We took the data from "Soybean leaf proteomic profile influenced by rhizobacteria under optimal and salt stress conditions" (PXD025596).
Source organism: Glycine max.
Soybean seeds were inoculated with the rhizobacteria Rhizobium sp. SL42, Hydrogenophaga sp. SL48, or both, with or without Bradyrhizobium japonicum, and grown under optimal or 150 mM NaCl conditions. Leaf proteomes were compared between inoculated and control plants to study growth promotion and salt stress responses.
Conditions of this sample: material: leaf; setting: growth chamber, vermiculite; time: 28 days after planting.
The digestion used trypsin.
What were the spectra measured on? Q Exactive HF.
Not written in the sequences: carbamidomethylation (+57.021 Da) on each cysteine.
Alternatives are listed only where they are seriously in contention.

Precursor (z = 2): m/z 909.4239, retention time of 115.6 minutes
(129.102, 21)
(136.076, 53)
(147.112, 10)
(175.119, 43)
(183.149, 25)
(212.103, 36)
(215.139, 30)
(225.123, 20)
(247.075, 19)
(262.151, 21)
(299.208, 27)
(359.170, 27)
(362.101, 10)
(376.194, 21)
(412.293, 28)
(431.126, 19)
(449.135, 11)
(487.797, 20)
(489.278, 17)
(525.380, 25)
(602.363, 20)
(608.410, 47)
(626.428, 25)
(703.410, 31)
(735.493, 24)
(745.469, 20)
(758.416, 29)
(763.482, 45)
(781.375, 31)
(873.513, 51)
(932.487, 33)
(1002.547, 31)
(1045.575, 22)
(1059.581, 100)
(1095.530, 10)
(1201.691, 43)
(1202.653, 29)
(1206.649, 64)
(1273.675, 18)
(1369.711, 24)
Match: MDDSYFGEGLTLLNSR
Probability: 99%
Modifications: none
Elemental formula: C78H120N20O28S
Calculated monoisotopic mass: 1816.8302 Da
Precursor error: +1.7 ppm
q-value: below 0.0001
Source protein: Glutamine cyclotransferase (LOC100812294, K7LDM2)
Position in protein: 110-125
Organism: Glycine max
Residues the ladder does not order: M1-D2, G7-E8, G9-L10
Peak labels: Y immonium 136.076; y1 175.119; int(LT) 215.139; b2 247.075; y2 262.151; y3-NH3 359.170; b3 362.101; y3 376.194; b4-H2O 431.126; b4 449.135; y4 489.278; y5 602.363; y6 703.410; y8 873.513; y10 1059.581; y11 1206.649; y12 1369.711